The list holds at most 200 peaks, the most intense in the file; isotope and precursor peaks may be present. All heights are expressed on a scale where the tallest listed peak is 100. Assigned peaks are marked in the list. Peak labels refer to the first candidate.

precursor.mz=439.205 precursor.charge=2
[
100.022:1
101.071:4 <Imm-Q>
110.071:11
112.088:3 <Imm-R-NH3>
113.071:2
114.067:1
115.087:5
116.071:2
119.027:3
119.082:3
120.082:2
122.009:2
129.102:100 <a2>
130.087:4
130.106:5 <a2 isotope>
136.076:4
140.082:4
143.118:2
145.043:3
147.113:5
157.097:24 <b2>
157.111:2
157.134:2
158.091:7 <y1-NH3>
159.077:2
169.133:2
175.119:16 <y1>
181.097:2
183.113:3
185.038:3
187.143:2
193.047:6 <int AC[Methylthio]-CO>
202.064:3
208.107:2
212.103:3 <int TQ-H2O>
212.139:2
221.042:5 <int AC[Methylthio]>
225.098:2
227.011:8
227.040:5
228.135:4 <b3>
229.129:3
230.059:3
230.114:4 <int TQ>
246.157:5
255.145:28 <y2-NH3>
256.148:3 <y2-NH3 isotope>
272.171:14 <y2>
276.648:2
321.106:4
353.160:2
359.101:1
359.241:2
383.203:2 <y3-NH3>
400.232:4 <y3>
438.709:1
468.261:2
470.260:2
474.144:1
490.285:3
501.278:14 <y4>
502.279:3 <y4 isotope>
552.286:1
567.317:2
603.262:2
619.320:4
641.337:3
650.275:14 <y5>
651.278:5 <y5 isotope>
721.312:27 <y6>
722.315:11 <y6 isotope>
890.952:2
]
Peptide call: GVAC[Methylthio]TQPR, probability 99%
Modified residues: methylthio (MMTS) blocking on C4
Elemental formula: C34H60N12O11S2
Calculated mass: 876.3946 Da
Matched intensity: 69%
Backbone bonds with an ion: 6 of 7
Taxon: Homo sapiens

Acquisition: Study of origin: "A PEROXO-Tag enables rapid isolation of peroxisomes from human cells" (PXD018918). Origin (species): Homo sapiens. Experimental condition: strain: HEK293T; material: whole-cell lysate; extract: none (whole-cell digest); pool: Control-PEROXO and HA-PEROXO cells combined, high pH fractionated. Cleavage enzyme: trypsin. The mass spectrometer was Q Exactive HF-X.